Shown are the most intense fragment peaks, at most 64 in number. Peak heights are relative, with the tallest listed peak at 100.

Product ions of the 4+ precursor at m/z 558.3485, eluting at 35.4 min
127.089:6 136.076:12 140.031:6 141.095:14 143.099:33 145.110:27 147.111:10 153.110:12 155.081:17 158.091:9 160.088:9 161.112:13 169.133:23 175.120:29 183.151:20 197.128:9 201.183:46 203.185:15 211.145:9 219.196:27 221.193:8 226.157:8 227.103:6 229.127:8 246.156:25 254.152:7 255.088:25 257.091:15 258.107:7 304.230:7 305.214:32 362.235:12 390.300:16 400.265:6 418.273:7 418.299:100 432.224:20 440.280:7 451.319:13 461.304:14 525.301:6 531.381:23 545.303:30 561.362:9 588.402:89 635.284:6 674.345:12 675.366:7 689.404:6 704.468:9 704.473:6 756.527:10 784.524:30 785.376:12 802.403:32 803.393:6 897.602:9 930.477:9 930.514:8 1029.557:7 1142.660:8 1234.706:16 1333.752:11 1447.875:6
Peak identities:
| m/z | ion |
|---|---|
| 418.299 | b1 |
| 588.402 | b3 |
| 305.214 | cleaved tag |
| 802.403 | y7 |
| 545.303 | y5 |
| 784.524 | b5 |
| 175.120 | y1 |
| 246.156 | y2 |
| 169.133 | int. PV-CO |
| 531.381 | b2 |
| 432.224 | y4 |
| 155.081 | int. GP |
| 390.300 | a1 |
| 1234.706 | y8 |
| 785.376 | y7-NH3 |
| 674.345 | y6 |
| 756.527 | a5 |
| 561.362 | int. K(+304.21)Q |
| 158.091 | y1-NH3 |
| 197.128 | int. PV |
| 897.602 | b6 |
| 229.127 | y2-NH3 |
| 254.152 | int. GPV |
| 258.107 | int. QE |
Putative IDs:
  (+304.21)-LLGPVLVK(+304.21)QELGEAR - confident
Modified residues: an iTRAQ 8-plex tag on the N-terminus and an iTRAQ 8-plex tag on K8; Molecular formula: C87[13C]14H176N26[15N]2O27; Theoretical neutral mass: 2229.3670 Da; Precursor error: -0.9 ppm; Bond coverage: 12 of 14; Organism: Mus musculus; Residues whose order the peaks leave open: P4-V5, G12-E13

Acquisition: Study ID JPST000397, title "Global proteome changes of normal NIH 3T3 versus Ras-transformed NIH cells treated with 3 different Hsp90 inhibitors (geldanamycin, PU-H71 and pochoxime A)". Sample origin: Mus musculus. Experimental condition: material: cultured fibroblast cells; time: 24 h treatment; medium: DMEM with 10% fetal bovine serum; mixed in run: normal NIH-3T3 and Ras-transformed NIH-3T3 cells treated with vehicle (DMSO), geldanamycin, PU-H71 or pochoxime A. Proteins were subjected to digestion with trypsin. The experiment used TripleTOF 5600 as its mass spectrometer.